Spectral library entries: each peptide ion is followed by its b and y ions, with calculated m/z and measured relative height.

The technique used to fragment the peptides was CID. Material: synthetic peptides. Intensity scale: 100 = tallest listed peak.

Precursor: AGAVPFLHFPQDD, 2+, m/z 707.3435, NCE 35
200.103	1	b3
249.072	1	y2
299.171	18	b4
377.130	1	y3
379.659	1	y6^2
396.224	1	b5
397.221	1	b8^2
436.201	1	y7^2
470.756	1	b9^2
474.183	10	y4
519.282	1	b10^2
543.293	2	b6
558.261	33	y9^2
583.311	13	b11^2
607.796	6	y10^2
621.251	7	y5
640.825	28	b12^2
643.314	3	y11^2
656.377	7	b7
758.310	8	y6
793.436	4	b8
871.394	3	y7
940.504	12	b9
1018.463	2	y8
1037.557	1	b10
1115.516	100	y9
1165.615	2	b11
1214.584	1	y10
1280.642	1	b12
1285.621	1	y11

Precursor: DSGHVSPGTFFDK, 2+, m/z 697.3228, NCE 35
260.088	1	b3
262.140	3	y2
292.127	1	b6^2
340.654	1	b7^2
369.164	8	b8^2
397.147	22	b4
406.203	1	y7^2
409.208	6	y3
493.222	1	b10^2
496.215	41	b5
499.253	1	y9^2
556.277	8	y4
567.783	18	y10^2
583.247	53	b6
596.293	10	y11^2
624.270	2	b12^2
639.809	59	y12^2
657.324	6	y5
680.300	10	b7
714.346	4	y6
737.321	2	b8
811.398	100	y7
838.369	3	b9
898.430	80	y8
985.437	7	b10
997.499	39	y9
1132.506	9	b11
1134.558	1	y10
1191.579	1	y11
1247.533	11	b12

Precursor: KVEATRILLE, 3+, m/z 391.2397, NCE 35
148.060	17	y1
179.110	1	b3^2
228.171	1	b2
261.145	10	y2
265.153	1	b5^2
322.211	1	y5^2
343.203	3	b6^2
357.213	1	b3
374.229	7	y3
399.745	2	b7^2
408.253	1	y7^2
428.250	1	b4
456.287	30	b8^2
472.774	1	y8^2
487.313	1	y4
512.829	100	b9^2
522.308	2	y9^2
529.298	7	b5
643.414	1	y5
685.399	1	b6
744.461	1	y6
798.483	1	b7
815.499	1	y7
911.567	1	b8
944.541	1	y8

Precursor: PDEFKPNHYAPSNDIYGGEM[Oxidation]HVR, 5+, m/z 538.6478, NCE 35
175.119	1	y1
213.087	1	b2
267.794	1	y7^3
274.187	1	y2
279.644	1	y4^2
322.148	5	y8^3
322.487	5	b8^3
342.130	1	b3
344.166	1	y5^2
359.843	3	y9^3
372.677	1	y6^2
376.842	1	b9^3
398.185	1	y10^3
401.187	21	y7^2
411.246	1	y3
432.872	1	b11^3
436.200	2	y11^3
461.882	4	b12^3
465.210	1	y12^3
482.719	100	y8^2
489.198	1	b4
497.561	17	y13^3
499.897	5	b13^3
521.240	1	y14^3
558.282	1	y4
564.759	1	b9^2
575.934	14	b15^3
596.774	7	y10^2
600.278	16	b10^2
617.293	1	b5
621.281	1	y16^3
630.288	3	b16^3
648.804	1	b11^2
653.796	3	y11^2
659.295	1	y17^3
668.302	1	b18^3
687.324	1	y5
692.320	3	b12^2
697.312	1	y12^2
711.317	1	b19^3
714.346	1	b6
734.345	1	y19^3
744.346	1	y6
745.838	5	y13^2
749.341	4	b13^2
781.357	1	y14^2
801.367	2	y7
806.015	1	b21^3
806.855	54	b14^2
826.382	1	y21^3
828.389	1	b7
863.397	7	b15^2
864.724	2	y22^3
931.418	1	y16^2
964.431	1	y8
965.448	1	b8
988.439	1	y17^2
1199.548	1	b10